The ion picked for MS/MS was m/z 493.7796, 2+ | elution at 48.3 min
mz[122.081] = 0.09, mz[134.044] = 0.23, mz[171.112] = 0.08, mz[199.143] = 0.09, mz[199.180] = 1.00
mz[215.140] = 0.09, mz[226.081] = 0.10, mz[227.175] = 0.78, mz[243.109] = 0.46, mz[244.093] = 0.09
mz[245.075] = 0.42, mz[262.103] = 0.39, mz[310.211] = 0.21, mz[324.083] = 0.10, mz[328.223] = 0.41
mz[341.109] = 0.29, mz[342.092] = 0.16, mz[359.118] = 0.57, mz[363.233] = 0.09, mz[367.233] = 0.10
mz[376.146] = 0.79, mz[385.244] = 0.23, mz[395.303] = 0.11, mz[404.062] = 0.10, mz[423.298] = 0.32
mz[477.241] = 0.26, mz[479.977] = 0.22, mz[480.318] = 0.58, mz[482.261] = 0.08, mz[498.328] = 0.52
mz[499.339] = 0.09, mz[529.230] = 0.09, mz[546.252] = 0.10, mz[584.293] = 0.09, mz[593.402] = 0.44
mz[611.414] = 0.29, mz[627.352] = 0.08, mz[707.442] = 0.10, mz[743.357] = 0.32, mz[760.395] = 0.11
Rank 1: ILTLGLNQD
Chance of being right: 99%
Alternative assignments: none found
Mods: none; Monoisotopic mass: 985.5444 Da; Share of listed intensity explained: 80%; Backbone bonds with an ion: 7 of 8; Organism: Homo sapiens; Precursor neutral mass: 985.545 Da; Stretches of unproven order: none
Fragment assignments: [(134.044, "y1"), (171.112, "int(LG)"), (199.180, "a2"), (215.140, "int(LT)"), (227.175, "b2"), (243.109, "int(NQ)"), (244.093, "y2-18"), (245.075, "y2-17"), (262.103, "y2"), (310.211, "b3-18"), (328.223, "b3"), (359.118, "y3-17"), (376.146, "y3"), (385.244, "int(LTLG)"), (423.298, "b4-18"), (480.318, "b5-18"), (498.328, "b5"), (529.230, "y5-17"), (546.252, "y5"), (593.402, "b6-18"), (611.414, "b6"), (707.442, "b7-18"), (743.357, "y7-17")]

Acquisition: The sample was taken from Homo sapiens. Fragment ions were generated by HCD.